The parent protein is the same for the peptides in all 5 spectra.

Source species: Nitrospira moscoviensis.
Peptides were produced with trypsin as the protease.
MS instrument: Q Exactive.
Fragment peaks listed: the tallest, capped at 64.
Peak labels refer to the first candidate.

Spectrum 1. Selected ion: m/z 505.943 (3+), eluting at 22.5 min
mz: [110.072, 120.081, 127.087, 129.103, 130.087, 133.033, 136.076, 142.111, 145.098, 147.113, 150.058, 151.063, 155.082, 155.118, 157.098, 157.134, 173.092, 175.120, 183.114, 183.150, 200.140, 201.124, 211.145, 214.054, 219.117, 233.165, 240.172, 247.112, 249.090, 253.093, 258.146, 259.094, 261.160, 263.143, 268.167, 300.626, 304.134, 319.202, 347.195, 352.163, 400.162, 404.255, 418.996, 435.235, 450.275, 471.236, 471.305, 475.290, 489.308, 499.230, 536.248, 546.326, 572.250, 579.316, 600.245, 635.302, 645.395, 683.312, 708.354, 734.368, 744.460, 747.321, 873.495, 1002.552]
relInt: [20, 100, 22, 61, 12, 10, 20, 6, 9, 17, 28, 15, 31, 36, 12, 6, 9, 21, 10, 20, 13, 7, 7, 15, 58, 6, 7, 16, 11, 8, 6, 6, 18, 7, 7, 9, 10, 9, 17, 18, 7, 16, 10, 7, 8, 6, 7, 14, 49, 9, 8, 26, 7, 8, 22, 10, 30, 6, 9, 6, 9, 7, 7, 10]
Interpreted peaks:
| m/z | ion |
|---|---|
| 147.113 | y(1) |
| 347.195 | y(3) |
| 475.290 | y(4) |
| 546.326 | y(5) |
| 645.395 | y(6) |
| 744.460 | y(7) |
| 1002.552 | y(9) |
| 247.112 | b(2) |
| 304.134 | b(3) |
| 129.103 | y(1)-H2O |
| 130.087 | y(1)-NH3 |
| 258.146 | y(2)-H2O |
| 183.114 | b(2)-CH4SO |
| 450.275 | b(5)-CH4SO |
| 579.316 | b(6)-CH4SO |
| 708.354 | b(7)-CH4SO |
| 219.117 | a(2) |
| 268.167 | internal GPI |
Best candidate: M[Oxidation]VGPIEEVVAKAEK
Estimated confidence: 0.99
Also possible: n/a

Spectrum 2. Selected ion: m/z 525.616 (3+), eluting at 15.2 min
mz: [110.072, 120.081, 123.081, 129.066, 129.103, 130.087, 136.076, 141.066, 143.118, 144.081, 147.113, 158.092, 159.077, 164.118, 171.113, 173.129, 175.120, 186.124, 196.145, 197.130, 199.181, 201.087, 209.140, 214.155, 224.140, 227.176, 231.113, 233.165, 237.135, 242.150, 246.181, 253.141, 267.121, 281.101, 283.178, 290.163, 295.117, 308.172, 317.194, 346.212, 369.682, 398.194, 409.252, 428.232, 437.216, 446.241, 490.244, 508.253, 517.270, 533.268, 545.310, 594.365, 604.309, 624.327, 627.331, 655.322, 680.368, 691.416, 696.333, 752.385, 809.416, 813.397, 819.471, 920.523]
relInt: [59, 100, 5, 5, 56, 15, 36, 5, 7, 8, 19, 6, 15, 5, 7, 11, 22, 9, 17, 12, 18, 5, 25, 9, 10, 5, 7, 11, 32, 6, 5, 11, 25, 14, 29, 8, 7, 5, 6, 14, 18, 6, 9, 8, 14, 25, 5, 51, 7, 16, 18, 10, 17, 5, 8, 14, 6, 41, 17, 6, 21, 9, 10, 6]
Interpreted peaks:
| m/z | ion |
|---|---|
| 147.113 | y(1) |
| 246.181 | y(2) |
| 594.365 | y(5) |
| 691.416 | y(6) |
| 346.212 | y(6) 2+ |
| 819.471 | y(8) |
| 920.523 | y(9) |
| 237.135 | b(2) |
| 308.172 | b(3) |
| 437.216 | b(4) |
| 508.253 | b(5) |
| 655.322 | b(6) |
| 813.397 | b(8) |
| 129.103 | y(1)-H2O |
| 130.087 | y(1)-NH3 |
| 290.163 | b(3)-H2O |
| 490.244 | b(5)-H2O |
| 369.682 | b(7)-H2O 2+ |
| 398.194 | b(8)-H2O 2+ |
| 209.140 | a(2) |
| 627.331 | a(6) |
| 129.066 | internal GA |
| 141.066 | internal TG-H2O |
| 143.118 | internal VA-CO |
| 159.077 | internal TG |
| 171.113 | internal VA |
| 186.124 | internal GK |
| 201.087 | internal AE |
| 283.178 | internal PGK |
| 446.241 | internal PGKY |
| 545.310 | internal PGKYV |
| 110.072 | Imm-H |
| 120.081 | Imm-F |
| 136.076 | Imm-Y |
Best candidate: HVAEAFTGAPGKYVK
Estimated confidence: 0.99
Also possible: n/a

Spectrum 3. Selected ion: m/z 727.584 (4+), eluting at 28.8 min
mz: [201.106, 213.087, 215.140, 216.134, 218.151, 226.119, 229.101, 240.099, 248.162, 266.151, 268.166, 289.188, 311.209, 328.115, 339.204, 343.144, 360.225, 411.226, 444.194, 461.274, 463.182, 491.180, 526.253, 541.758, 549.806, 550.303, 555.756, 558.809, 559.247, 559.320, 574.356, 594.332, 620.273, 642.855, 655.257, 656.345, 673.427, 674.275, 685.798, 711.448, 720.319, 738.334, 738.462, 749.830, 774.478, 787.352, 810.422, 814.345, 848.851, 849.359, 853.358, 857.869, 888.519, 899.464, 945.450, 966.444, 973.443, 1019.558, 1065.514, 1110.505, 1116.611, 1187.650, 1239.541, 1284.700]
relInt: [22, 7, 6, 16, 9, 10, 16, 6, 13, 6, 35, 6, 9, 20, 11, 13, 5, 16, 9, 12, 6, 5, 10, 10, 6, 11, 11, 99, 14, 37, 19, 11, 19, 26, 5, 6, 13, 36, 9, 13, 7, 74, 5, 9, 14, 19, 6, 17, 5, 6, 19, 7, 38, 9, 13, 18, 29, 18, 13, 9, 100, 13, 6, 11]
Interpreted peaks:
| m/z | ion |
|---|---|
| 248.162 | y(2) |
| 411.226 | y(3) |
| 526.253 | y(4) |
| 738.334 | y(6) |
| 853.358 | y(7) |
| 966.444 | y(8) |
| 1065.514 | y(9) |
| 559.247 | b(5) |
| 674.275 | b(6) |
| 787.352 | b(7) |
| 973.443 | b(8) |
| 1110.505 | b(9) |
| 555.756 | b(9) 2+ |
| 1239.541 | b(10) |
| 620.273 | b(10) 2+ |
| 685.798 | b(11) 2+ |
| 749.830 | b(12) 2+ |
| 814.345 | b(13) 2+ |
| 857.869 | b(14) 2+ |
| 720.319 | y(6)-H2O |
| 848.851 | b(14)-H2O 2+ |
| 849.359 | b(14)-NH3 2+ |
| 945.450 | a(8) |
| 328.115 | internal DPD |
| 491.180 | internal PDDY |
Best candidate: TREGN[Deamidated]DLWHEMQESKVIDPDDYTK
Estimated confidence: 0.95
Also possible: n/a

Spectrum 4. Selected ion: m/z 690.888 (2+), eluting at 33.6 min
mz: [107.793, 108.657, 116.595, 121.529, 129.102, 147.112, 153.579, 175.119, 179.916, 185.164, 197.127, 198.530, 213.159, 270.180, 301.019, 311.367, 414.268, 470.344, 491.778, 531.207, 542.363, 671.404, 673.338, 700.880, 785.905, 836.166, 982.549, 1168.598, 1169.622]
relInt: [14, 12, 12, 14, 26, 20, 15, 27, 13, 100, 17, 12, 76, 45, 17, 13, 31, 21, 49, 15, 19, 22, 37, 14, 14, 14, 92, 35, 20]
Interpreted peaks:
| m/z | ion |
|---|---|
| 147.112 | y(1) |
| 414.268 | y(4) |
| 542.363 | y(5) |
| 671.404 | y(6) |
| 982.549 | y(9) |
| 491.778 | y(9) 2+ |
| 213.159 | b(2) |
| 270.180 | b(3) |
| 129.102 | y(1)-H2O |
| 185.164 | a(2) |
| 197.127 | internal PV |
Best candidate: VLGEPVDEKGPIK
Estimated confidence: 0.99
Also possible: n/a

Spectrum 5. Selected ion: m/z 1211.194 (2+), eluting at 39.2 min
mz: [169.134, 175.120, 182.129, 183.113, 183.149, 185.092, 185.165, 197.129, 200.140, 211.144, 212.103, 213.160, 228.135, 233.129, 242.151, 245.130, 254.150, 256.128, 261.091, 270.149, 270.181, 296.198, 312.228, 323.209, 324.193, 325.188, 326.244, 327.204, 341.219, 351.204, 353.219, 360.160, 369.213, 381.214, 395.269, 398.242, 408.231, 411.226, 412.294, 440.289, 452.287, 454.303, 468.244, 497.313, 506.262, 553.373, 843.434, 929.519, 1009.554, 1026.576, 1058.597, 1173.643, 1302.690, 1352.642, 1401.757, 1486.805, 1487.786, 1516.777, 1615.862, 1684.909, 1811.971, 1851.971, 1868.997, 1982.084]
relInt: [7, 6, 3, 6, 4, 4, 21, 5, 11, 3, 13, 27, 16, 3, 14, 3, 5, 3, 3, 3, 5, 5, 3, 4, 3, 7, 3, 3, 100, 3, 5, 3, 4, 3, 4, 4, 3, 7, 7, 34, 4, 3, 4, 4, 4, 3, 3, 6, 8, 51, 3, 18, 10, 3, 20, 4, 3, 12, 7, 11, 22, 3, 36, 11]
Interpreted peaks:
| m/z | ion |
|---|---|
| 506.262 | y(4) |
| 929.519 | y(8) |
| 1026.576 | y(9) |
| 1173.643 | y(10) |
| 1302.690 | y(11) |
| 1401.757 | y(12) |
| 1516.777 | y(13) |
| 1615.862 | y(14) |
| 1811.971 | y(16) |
| 1868.997 | y(17) |
| 1982.084 | y(18) |
| 213.160 | b(2) |
| 341.219 | b(3) |
| 440.289 | b(4) |
| 553.373 | b(5) |
| 1009.554 | y(9)-NH3 |
| 1851.971 | y(17)-NH3 |
| 323.209 | b(3)-H2O |
| 324.193 | b(3)-NH3 |
| 185.165 | a(2) |
| 412.294 | a(4) |
| 169.134 | internal PV-CO |
| 183.149 | internal LP-CO |
| 197.129 | internal PV |
| 200.140 | internal QV-CO |
| 211.144 | internal LP |
| 212.103 | internal PN |
| 228.135 | internal QV |
| 242.151 | internal IQ |
| 245.130 | internal FP |
| 254.150 | internal GPV |
| 270.181 | internal VIG |
| 296.198 | internal PVV |
| 325.188 | internal LPN |
| 353.219 | internal GPVV |
| 398.242 | internal QVIG |
| 411.226 | internal PVVD |
| 454.303 | internal IQVI |
Best candidate: VIQVIGPVVDVEFPPGRLPNIY
Estimated confidence: 0.90
Also possible: n/a

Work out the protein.
ATP synthase subunit beta (atpD, A0A0K2G7Z8).

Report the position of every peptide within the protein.
VIQVIGPVVDVEFPPGRLPNIY (6-27), VLGEPVDEKGPIK (99-111), TREGNDLWHEMQESKVIDPDDYTK (192-215), HVAEAFTGAPGKYVK (422-436), MVGPIEEVVAKAEK (462-475).

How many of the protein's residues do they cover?
They cover 88 of 480 residues (18%).